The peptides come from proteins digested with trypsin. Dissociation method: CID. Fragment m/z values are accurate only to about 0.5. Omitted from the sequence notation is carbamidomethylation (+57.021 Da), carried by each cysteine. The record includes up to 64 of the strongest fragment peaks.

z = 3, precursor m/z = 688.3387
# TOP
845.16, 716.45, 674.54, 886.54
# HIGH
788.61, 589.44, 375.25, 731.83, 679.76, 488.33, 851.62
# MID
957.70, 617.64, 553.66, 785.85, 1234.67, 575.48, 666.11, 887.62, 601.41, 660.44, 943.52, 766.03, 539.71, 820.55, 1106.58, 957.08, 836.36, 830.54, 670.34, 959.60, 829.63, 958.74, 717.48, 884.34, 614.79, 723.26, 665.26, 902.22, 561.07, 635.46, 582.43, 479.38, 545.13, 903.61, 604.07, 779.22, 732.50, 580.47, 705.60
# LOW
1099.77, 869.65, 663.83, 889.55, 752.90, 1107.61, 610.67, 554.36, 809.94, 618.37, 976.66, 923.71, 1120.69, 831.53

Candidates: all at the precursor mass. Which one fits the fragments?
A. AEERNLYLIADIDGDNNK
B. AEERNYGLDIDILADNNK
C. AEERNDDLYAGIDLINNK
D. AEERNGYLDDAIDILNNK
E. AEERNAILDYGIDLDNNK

C
Matched fragment ions of the b and y series: 5 for A, 8 for B, 23 for C, 16 for D and 6 for E.

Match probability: 0.99
Interpreted peaks: [(375.25, "y3"), (479.38, "y9++"), (488.33, "y4"), (561.07, "y10++"), (580.47, "b10-H2O++"), (589.44, "b10++"), (601.41, "y5"), (617.64, "y11++ or b11++"), (674.54, "b12++"), (716.45, "y6"), (717.48, "y6 isotope"), (731.83, "b13++"), (788.61, "b14++"), (829.63, "y7"), (845.16, "b15++"), (886.54, "y8"), (887.62, "y8 isotope"), (902.22, "b16++"), (923.71, "y16-NH3++"), (943.52, "b8"), (957.70, "y9"), (958.74, "y9 isotope"), (1106.58, "b9"), (1107.61, "b9 isotope"), (1120.69, "y10"), (1234.67, "b11")]